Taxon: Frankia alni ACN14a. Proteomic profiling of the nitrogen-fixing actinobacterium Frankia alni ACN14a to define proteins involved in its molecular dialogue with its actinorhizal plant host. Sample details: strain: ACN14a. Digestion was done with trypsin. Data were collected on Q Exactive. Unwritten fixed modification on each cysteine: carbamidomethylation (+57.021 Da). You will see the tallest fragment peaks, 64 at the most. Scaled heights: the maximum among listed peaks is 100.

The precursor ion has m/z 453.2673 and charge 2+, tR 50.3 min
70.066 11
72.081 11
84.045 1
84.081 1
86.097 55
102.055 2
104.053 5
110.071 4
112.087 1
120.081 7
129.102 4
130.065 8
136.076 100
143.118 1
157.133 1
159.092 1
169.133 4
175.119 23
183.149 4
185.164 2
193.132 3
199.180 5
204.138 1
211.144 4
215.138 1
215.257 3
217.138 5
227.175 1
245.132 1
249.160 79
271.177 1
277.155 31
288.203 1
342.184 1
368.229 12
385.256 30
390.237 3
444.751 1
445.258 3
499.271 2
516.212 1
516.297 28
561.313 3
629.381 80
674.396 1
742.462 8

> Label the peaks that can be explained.
- y1, 175.119
- y2, 288.203
- y3, 385.256
- y4, 516.297
- y5, 629.381
- y6, 742.462
- b2, 277.155
- b3, 390.237
- y2-NH3, 271.177
- y3-NH3, 368.229
- y4-NH3, 499.271
- a2, 249.160
- precursor-NH3 2+, 444.751
- int(PI-CO), 183.149
- int(LL-CO), 199.180
- int(PI), 211.144
- int(LM-CO), 217.138
- int(LL), 227.175
- int(LM), 245.132
- int(LMP), 342.184
- imm(P), 70.066
- imm(L/I), 86.097
- imm(M), 104.053
- imm(R-NH3), 112.087
- imm(Y), 136.076

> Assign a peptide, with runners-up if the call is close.
YLLMPIR
Conf.: 99%
Lower-ranked matches: none found

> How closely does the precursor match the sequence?
The computed m/z is 453.2675; the error is therefore -0.4 ppm.

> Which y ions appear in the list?
y1, y2, y3, y4, y5 and y6.

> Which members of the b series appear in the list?
b2 and b3.

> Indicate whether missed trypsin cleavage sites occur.
No missed sites.